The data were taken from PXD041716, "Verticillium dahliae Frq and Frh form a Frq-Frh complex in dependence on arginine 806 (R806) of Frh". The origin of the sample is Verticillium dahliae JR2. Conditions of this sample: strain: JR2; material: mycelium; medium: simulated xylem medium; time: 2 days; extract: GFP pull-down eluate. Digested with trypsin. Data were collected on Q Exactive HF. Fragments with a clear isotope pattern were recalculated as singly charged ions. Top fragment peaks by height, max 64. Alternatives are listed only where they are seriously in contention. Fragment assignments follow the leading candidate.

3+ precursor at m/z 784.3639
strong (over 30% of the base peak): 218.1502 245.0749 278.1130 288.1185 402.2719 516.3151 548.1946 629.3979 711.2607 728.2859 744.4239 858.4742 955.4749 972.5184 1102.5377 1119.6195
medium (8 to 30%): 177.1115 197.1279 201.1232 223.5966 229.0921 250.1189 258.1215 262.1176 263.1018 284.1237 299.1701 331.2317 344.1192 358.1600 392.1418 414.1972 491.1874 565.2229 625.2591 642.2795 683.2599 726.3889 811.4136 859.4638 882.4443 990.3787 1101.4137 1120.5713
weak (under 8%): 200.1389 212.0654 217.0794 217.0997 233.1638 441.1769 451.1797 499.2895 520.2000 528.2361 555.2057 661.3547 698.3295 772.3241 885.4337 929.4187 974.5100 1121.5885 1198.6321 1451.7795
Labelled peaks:
ion	m/z
y2	218.1502
y3	331.2317
y4	402.2719
y5	516.3151
y6	629.3979
y7	744.4239
y8	858.4742
y9	972.5184
b3	288.1185
b4	451.1797
b5	565.2229
b6	728.2859
b8	990.3787
y2-18	200.1389
y2-17	201.1232
y5-17	499.2895
y9-17	955.4749
y10-17	1102.5377
y15-17^2+	885.4337
b5-17	548.1946
b6-17	711.2607
b9-18	1101.4137
DE-28 internal	217.0794
NN internal	229.0921
DE internal	245.0749
YN-28 internal	250.1189
FN internal	262.1176
FD internal	263.1018
YN internal	278.1130
LNA internal	299.1701
NND internal	344.1192
DEI internal	358.1600
FDE internal	392.1418
DLNA internal	414.1972
YNY internal	441.1769
FNND internal	491.1874
YFDE internal	555.2057
Peptide call: TGEYNYFDEIFNNDLNALAK
Match confidence: 99%
Close rivals: -
Modified residues: none; Error: -2.3 ppm; Intensity explained: 75%; Cleavages seen: 13 of 19; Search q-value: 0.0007; Observed mass: 2350.070 Da; Residues whose order the peaks leave open: T1-E3, F7-D8, E9-F11, A19-K20